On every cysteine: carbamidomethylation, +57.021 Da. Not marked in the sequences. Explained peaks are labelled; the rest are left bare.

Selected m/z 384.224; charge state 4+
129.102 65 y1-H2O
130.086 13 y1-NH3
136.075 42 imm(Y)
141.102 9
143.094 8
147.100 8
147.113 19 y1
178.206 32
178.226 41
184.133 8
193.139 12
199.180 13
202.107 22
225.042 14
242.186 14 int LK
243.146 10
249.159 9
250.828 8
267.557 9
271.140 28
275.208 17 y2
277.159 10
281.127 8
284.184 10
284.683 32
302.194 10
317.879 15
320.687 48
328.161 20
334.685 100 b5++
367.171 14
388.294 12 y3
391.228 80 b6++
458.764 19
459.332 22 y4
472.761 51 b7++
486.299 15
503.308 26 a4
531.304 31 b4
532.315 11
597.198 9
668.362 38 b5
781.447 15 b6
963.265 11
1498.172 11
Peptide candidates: {"RLNFHLYMALKK": "confident"}
Modified residues: none | Calculated mass: 1532.8650 Da | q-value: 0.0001

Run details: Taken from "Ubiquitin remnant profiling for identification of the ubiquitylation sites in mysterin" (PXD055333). The sample is from Homo sapiens. Experimental condition: strain: HEK293T; material: cells; extract: K-ε-GG ubiquitin remnant peptide enrichment. Digestion of the proteins employed trypsin. Mass spectrometer Orbitrap Fusion Lumos, fragmentation HCD.